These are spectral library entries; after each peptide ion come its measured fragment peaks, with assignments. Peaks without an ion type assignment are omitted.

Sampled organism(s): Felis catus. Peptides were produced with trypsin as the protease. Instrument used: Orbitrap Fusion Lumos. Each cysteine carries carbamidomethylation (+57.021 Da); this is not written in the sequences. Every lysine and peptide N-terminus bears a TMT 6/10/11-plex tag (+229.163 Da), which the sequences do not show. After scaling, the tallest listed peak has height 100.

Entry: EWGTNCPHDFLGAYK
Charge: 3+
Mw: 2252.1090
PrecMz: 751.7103
mz: [110.07, 230.17, 350.15, 359.21, 376.28, 539.34, 606.28, 610.37, 663.79, 667.40, 703.36, 780.48, 817.40, 927.55, 949.43, 977.43, 1042.58]
intensity: [16.42, 65.60, 25.14, 18.72, 61.20, 43.82, 25.42, 33.04, 80.39, 100.00, 23.45, 39.18, 39.32, 29.55, 30.48, 42.71, 37.58]
assignment: ["immonium H", "tag ion", "int. PHD", "b1", "y1", "y2", "b8 2+", "y3", "b9 2+", "y4", "b4", "y5", "b5", "y6", "a6", "b6", "y7"]
Assignment confidence: firm, 99%

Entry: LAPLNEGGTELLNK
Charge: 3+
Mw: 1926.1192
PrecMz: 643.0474
mz: [102.05, 213.09, 215.14, 230.17, 231.10, 243.13, 244.09, 325.19, 343.25, 376.27, 414.29, 473.29, 490.32, 586.37, 596.43, 603.40, 624.43, 716.48, 738.47, 845.53, 867.51, 924.53, 981.55, 1064.59, 1211.64]
intensity: [13.65, 7.67, 5.59, 50.90, 8.57, 5.78, 12.08, 7.29, 21.32, 59.31, 67.00, 10.04, 100.00, 6.59, 9.27, 83.03, 57.94, 38.70, 51.73, 14.16, 28.18, 19.13, 19.01, 7.62, 11.81]
assignment: ["immonium E", "int. TE-H2O", "int. EL-CO", "tag ion", "int. TE", "int. EL", "int. NE", "int. PLN", "b1", "y1", "b2", "y2-NH3", "y2", "y3-NH3", "a4", "y3", "b4", "y4", "b5", "y5", "b6", "b7", "b8", "b9-H2O", "b10"]
Assignment confidence: firm, 99%

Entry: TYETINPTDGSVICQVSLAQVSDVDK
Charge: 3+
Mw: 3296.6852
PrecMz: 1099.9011
mz: [133.04, 200.10, 200.14, 228.13, 230.17, 274.12, 289.10, 296.12, 314.13, 331.22, 371.15, 376.27, 388.16, 402.18, 430.19, 491.30, 494.28, 590.37, 623.32, 705.40, 724.37, 792.43, 809.46, 819.44, 837.45, 891.50, 923.50, 951.49, 1001.54, 1002.53, 1019.55, 1090.59, 1149.60, 1203.67, 1264.62, 1290.70, 1389.77, 1390.66, 1408.67, 1479.75, 1489.73, 1507.74, 1620.82, 1677.86]
intensity: [3.71, 3.67, 4.35, 4.32, 20.30, 4.46, 18.71, 3.36, 7.26, 6.37, 4.39, 46.73, 5.92, 7.11, 2.91, 22.77, 3.03, 20.74, 14.25, 12.84, 29.35, 45.92, 6.29, 6.41, 46.00, 28.54, 7.35, 100.00, 6.18, 13.54, 19.71, 32.42, 7.62, 7.35, 14.29, 23.13, 5.12, 9.88, 8.95, 2.91, 6.20, 8.86, 7.79, 2.86]
assignment: ["immonium C(cam)", "int. AQ", "int. IN-CO", "int. IN", "tag ion", "int. IC", "int. CQ", "int. PTD-H2O", "int. PTD", "b1", "int. PTDG", "y1", "int. CQV", "int. ICQ", "int. QVSD", "y2", "b2", "y3", "b3", "y4", "b4", "y5", "a5", "b5-H2O", "b5", "y6", "a6", "b6", "y7-H2O", "y7-NH3", "y7", "y8", "b8", "y9", "b9", "y10", "y11", "b11-H2O", "b11", "a12", "b12-H2O", "b12", "b13", "y13"]
Assignment confidence: firm, 99%

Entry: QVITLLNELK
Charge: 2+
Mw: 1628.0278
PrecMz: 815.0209
mz: [215.14, 228.13, 230.17, 244.09, 330.23, 358.23, 376.27, 427.29, 429.30, 440.27, 457.30, 489.36, 542.38, 570.38, 600.39, 618.40, 627.40, 643.43, 653.42, 671.43, 715.42, 732.44, 756.51, 766.50, 784.51, 806.01, 806.51, 845.53, 869.60, 897.59, 958.61, 1011.64, 1059.66, 1112.69, 1140.68, 1155.72, 1172.74, 1253.76, 1271.81]
intensity: [2.69, 3.12, 89.46, 2.71, 27.09, 100.00, 63.52, 3.09, 20.73, 2.68, 82.26, 37.61, 10.85, 57.82, 4.06, 17.13, 6.68, 3.41, 14.86, 62.72, 5.81, 43.58, 5.64, 19.45, 49.55, 11.05, 31.01, 44.80, 3.49, 32.06, 26.16, 19.80, 56.42, 3.30, 25.91, 3.21, 41.00, 11.89, 32.21]
assignment: ["int. IT", "int. LN", "tag ion", "int. NE", "a1", "b1", "y1", "int. VITL", "a2", "b2-NH3", "b2", "y2", "a3", "b3", "y3-H2O", "y3", "y9-H2O 2+", "a4", "b4-H2O", "b4", "y4-NH3", "y4", "a5", "b5-H2O", "b5", "precursor-H2O 2+", "precursor-NH3 2+", "y5", "a6", "b6", "y6", "b7", "y7", "a8", "b8", "y8-NH3", "y8", "b9", "y9"]
Assignment confidence: firm, 99%